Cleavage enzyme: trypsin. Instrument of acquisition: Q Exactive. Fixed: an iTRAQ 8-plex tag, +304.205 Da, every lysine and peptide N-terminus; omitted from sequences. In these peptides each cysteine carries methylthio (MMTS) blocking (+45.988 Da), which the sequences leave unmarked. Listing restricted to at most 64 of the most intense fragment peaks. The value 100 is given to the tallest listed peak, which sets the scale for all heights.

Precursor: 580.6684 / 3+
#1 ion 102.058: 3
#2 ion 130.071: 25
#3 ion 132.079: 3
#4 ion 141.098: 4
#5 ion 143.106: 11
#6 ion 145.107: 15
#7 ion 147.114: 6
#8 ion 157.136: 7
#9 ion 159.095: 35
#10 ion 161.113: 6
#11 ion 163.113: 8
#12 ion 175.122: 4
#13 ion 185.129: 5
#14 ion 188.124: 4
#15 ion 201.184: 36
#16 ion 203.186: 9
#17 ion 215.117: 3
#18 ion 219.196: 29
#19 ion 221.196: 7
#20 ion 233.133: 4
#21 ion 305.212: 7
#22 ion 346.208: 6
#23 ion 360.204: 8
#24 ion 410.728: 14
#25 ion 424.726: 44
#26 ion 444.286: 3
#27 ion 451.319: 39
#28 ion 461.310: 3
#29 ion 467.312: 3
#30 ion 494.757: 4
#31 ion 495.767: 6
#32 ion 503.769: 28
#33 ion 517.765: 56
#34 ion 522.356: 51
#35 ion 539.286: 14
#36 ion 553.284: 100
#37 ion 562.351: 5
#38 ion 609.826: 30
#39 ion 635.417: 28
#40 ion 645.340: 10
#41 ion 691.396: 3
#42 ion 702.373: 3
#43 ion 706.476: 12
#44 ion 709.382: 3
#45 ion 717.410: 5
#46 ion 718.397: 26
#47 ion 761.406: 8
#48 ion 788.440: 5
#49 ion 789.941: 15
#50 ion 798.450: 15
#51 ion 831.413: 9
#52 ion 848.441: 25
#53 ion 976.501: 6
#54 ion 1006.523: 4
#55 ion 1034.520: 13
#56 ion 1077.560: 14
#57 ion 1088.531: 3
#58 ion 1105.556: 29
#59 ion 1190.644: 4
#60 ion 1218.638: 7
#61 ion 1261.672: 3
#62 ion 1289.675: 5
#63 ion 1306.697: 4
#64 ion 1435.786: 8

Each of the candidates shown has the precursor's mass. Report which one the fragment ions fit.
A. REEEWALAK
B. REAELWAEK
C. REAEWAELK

A fits best.

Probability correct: 0.99
Ions assigned: internal AL 185.129 | whole tag 305.212 | b3++ 360.204 | b4++ 424.726 | y1 451.319 | b1 461.310 | b5++ 517.765 | y2 522.356 | b6++ 553.284 | b7++ 609.826 | b8++ 645.340 | a3 691.396 | b3-NH3 702.373 | y4 706.476 | b4-NH3 831.413 | b4 848.441 | a5 1006.523 | b5 1034.520 | a6 1077.560 | b6-NH3 1088.531 | b6 1105.556 | a7 1190.644 | b7 1218.638 | y8-H2O 1261.672 | b8 1289.675